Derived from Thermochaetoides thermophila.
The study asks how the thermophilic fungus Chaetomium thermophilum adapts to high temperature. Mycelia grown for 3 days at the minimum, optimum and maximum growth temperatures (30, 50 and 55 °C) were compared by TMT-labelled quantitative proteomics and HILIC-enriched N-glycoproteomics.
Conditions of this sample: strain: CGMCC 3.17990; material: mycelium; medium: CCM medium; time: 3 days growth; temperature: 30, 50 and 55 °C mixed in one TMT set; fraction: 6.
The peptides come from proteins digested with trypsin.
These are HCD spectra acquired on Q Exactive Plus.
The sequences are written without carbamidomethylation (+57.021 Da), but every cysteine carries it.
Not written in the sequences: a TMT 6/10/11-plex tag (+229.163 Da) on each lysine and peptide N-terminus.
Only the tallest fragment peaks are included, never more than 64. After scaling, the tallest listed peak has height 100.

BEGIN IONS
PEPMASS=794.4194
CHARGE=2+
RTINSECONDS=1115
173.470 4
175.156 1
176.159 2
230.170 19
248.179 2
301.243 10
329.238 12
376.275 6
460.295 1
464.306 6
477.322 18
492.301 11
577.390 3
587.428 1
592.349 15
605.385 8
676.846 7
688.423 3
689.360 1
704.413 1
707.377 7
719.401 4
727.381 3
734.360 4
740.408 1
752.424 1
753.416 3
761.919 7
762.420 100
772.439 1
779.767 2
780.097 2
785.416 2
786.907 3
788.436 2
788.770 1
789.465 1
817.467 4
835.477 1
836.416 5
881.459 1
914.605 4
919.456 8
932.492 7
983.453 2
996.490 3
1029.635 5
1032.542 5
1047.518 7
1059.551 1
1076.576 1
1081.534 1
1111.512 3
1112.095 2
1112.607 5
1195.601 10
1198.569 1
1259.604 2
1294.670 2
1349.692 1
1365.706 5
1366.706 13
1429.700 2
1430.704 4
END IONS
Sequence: VYLM(ox)EN(deam)DTK
How sure: very high, 99%
Explained intensity: 74%
Backbone bonds with an ion: 8 of 8
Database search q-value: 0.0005
Source protein: Glucanase (CTHT_0031000, G0S477)
Location: 127-135
Taxon: Chaetomium thermophilum
Observed mass: 1586.824 Da
Peak annotations:
230.170	intact tag
301.243	a1+
329.238	b1+
376.275	y1+
460.295	y2-NH3+
464.306	a2+
477.322	y2+
492.301	b2+
577.390	a3+
592.349	y3+
605.385	b3+
688.423	b4-CH4SO+
689.360	y4-H2O+
707.377	y4+
752.424	b4+
762.420	precursor-CH4SO++
785.416	precursor-H2O++
817.467	b5-CH4SO+
836.416	y5+
881.459	b5+
919.456	y6-CH4SO+
932.492	b6-CH4SO+
983.453	y6+
996.490	b6+
1032.542	y7-CH4SO+
1047.518	b7-CH4SO+
1111.512	b7+
1195.601	y8-CH4SO+
1259.604	y8+